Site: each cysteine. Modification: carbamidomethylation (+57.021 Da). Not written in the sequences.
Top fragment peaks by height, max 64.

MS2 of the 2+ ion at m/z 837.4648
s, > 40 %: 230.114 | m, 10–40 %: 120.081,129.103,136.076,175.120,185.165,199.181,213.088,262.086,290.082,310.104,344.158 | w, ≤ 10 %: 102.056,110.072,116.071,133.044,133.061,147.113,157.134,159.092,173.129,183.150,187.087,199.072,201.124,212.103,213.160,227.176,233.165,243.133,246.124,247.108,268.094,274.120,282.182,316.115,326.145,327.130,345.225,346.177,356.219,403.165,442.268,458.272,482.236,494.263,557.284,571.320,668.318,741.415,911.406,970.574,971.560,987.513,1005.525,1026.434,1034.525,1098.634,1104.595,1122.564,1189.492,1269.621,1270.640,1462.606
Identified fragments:
y1 133.061
y2 230.114
y3 344.158
b4 442.268
b7 741.415
b9 1005.525
b10 1104.595
y2-H2O 212.103
y2-NH3 213.088
y3-H2O 326.145
y3-NH3 327.130
b9-H2O 987.513
b9-H2O 2+ 494.263
a2 157.134
internal EEG 316.115
E immonium 102.056
Y immonium 136.076
Suggested sequence: ALKEEGIYTVLINPN
Estimated confidence: confident
Mods: none
Elemental formula: C76H124N18O24
Calculated mass: 1672.9036 Da
Error: +6.8 ppm
Share of listed intensity explained: 38%
Bond coverage: 7 of 14
From protein: Multifunctional protein pyr-3 (pyr-3, Q7S8A6)
Organism: Neurospora crassa
Measured neutral mass: 1672.915 Da
Termini: one end was not made by the enzyme
Order not fixed by the main ion series: A1-E4, E5-I7, Y8-T9

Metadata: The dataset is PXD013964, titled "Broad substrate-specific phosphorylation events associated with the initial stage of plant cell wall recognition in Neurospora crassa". Organism of origin: Neurospora crassa. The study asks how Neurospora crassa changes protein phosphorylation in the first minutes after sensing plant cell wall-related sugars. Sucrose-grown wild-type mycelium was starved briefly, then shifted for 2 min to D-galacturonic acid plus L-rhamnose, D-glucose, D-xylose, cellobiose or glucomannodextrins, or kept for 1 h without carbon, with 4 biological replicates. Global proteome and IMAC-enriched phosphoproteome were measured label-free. Recorded for this sample: strain: FGSC 2489; genotype: wild type; medium: Vogel's salts, pre-grown on 2% sucrose; treatment: cellobiose; dose: 0.5%; time: 2 minute. Cleaved with trypsin. Measured on Q Exactive.